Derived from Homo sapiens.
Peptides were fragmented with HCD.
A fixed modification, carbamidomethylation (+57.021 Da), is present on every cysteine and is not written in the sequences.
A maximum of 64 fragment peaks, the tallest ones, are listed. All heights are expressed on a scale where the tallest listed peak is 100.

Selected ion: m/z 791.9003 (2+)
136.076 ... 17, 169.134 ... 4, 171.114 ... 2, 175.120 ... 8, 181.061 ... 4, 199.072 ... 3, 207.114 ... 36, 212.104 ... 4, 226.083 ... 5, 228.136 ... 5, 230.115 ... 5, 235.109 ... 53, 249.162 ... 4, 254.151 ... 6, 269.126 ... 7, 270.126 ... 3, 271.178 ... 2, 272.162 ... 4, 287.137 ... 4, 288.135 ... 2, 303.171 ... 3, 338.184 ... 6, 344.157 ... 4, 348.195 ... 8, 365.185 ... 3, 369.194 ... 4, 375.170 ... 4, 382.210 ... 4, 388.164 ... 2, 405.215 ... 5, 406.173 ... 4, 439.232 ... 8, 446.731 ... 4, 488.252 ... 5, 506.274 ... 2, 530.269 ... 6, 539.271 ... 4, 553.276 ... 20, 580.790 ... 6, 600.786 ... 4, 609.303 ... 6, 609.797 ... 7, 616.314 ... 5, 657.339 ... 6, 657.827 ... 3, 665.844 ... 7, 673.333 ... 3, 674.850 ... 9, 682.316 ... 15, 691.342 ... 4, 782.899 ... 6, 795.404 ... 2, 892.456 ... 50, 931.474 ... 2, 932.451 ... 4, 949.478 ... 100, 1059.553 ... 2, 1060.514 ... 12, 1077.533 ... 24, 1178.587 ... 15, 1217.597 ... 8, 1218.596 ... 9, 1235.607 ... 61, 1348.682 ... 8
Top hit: AYIGTQGPLENTYR
Match confidence: 99%
Formula: C70H107N19O23 | Precursor mass error: +4.6 ppm | Cleavages seen: 12 of 13 | Protein: Tyrosine-protein phosphatase non-receptor type 9 (PTPN9, P43378) | Location: 371-384 | Neutral mass: 1581.786 Da
Interpreted peaks: imm. Y 136.076, int(IG) 171.114, y1 175.120, a2 207.114, int(TQ-H2O) 212.104, int(TQ) 230.115, b2 235.109, int(IGT-H2O) 254.151, int(GTQ-H2O) 269.126, int(IGT) 272.162, int(GTQ) 287.137, y2 338.184, int(GTQG) 344.157, b3 348.195, b4 405.215, y3 439.232, y7++ 446.731, b5-H2O 488.252, y9-H2O++ 530.269, y9++ 539.271, y4 553.276, y10-H2O++ 580.790, y11-H2O++ 609.303, y11-NH3++ 609.797, b6-H2O 616.314, y12-H2O++ 665.844, b7-H2O 673.333, y12++ 674.850, y5 682.316, b7 691.342, precursor-H2O++ 782.899, y6 795.404, y7 892.456, y8-H2O 931.474, y8-NH3 932.451, y8 949.478, y9-NH3 1060.514, y9 1077.533, y10 1178.587, y11-H2O 1217.597, y11-H2O 13C 1218.596, y11 1235.607, y12 1348.682